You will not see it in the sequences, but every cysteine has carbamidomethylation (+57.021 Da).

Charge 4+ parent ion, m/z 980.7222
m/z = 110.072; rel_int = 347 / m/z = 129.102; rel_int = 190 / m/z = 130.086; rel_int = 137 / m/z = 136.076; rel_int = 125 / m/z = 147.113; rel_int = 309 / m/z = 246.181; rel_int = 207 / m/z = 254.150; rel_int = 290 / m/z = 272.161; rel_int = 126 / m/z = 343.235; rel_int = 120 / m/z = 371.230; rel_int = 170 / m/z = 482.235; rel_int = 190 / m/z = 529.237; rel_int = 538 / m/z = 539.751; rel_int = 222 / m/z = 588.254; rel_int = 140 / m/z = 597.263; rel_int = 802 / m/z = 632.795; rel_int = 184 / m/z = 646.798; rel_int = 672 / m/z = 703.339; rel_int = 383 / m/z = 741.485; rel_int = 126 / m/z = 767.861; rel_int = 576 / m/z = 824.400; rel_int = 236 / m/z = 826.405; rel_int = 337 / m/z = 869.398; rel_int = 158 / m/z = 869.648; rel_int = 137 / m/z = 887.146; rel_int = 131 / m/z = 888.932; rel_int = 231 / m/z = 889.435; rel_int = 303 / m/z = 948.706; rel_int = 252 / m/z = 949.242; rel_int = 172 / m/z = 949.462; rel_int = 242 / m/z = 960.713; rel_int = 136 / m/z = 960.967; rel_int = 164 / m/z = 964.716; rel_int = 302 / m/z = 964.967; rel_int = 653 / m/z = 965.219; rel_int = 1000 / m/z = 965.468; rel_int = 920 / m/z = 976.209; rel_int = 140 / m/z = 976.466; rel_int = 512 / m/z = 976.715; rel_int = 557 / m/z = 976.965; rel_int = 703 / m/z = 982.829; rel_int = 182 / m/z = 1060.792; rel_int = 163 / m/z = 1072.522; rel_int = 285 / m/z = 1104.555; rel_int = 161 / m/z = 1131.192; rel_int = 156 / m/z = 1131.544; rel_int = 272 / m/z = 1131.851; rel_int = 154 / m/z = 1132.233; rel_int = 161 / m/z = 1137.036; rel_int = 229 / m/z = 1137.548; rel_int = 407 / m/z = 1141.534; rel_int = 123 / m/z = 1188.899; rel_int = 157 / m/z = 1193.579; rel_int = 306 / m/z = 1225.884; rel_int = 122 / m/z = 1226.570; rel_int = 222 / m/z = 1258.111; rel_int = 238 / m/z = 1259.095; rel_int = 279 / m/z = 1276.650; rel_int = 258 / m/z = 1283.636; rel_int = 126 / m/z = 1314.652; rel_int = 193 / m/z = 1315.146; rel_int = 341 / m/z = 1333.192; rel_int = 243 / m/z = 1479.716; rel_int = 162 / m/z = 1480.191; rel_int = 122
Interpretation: EQRDPTVHDDVLELEMDELNRHECM[Oxidation]APLTALVK (more likely than not); else EQRDPTVHDDVLELEM[Oxidation]DELNRHECMAPLTALVK (less likely)
Too few site-determining ions to place the modification firmly.
Protein match: DNA-dependent protein kinase catalytic subunit (PRKDC, P78527)
Precursor neutral mass: 3918.860 Da
Annotated peaks, taking the likeliest candidate: prec-64^4+2i 965.219 | prec-64^4+3i 965.468 | b10^2 597.263 | prec-17^4+2i 976.965 | b11^2 646.798 | prec-64^4+i 964.967 | b13^2 767.861 | prec-17^4+i 976.715 | b4 529.237 | prec-17^4 976.466 | b12^2 703.339 | imm(H) 110.072 | y22^2+i 1315.146 | b7 826.405 | y1 147.113 | y20^2 1193.579 | b15^2+i 889.435 | prec-64^4 964.716 | y18^2 1072.522 | b21-18^2 1259.095 | y21^2 1258.111 | b14^2 824.400 | b15^2 888.932 | y19^2 1137.036 | b9^2 539.751 | y2 246.181 | y22^2 1314.652 | b8^2 482.235 | y1-18 129.102 | prec-18^4 976.209 | b10-18^2 588.254 | y1-17 130.086 | y7 741.485

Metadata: Material from Homo sapiens was analysed. The sample: extract: whole proteome; method: triplex SILAC (light/medium/heavy), basic reversed-phase fractionation, Q Exactive; silac mix: light DMSO, medium lenalidomide 1 uM, heavy lenalidomide 10 uM; fraction: 06. The sample was digested using trypsin. Peptides were fragmented with HCD.